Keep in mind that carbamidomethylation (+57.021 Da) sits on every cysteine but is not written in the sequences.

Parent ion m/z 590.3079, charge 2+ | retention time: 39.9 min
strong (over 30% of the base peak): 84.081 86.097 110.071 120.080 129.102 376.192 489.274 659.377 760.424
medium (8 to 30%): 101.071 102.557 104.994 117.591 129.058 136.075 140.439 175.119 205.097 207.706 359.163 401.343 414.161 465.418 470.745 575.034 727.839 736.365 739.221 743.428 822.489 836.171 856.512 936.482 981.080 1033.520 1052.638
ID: FGSQTGLLGSGR (prob. 99%)
Molecular formula: C50H82N16O17; Calculated monoisotopic mass: 1178.6044 Da; Precursor error: -2.7 ppm; Intensity explained: 47%; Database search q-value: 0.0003
Explained peaks:
| m/z | ion |
|---|---|
| 175.119 | y1 |
| 376.192 | y4 |
| 489.274 | y5 |
| 659.377 | y7 |
| 760.424 | y8 |
| 205.097 | b2 |
| 359.163 | y4-NH3 |
| 86.097 | imm L/I |
| 101.071 | imm Q |
| 120.080 | imm F |

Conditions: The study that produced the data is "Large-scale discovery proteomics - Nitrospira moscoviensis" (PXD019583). The analysed material came from Nitrospira moscoviensis. Sample details: run type: fraction series; strain: M-1; genome: NZ_CP011801.1; material: cells; medium: NOB mineral salts medium with nitrite; setting: membrane bioreactor, steady state; extract: soluble protein fraction, high pH reversed-phase fractionated; fraction: high pH fraction 6. The digest was prepared with trypsin. The mass spectrometer was Q Exactive.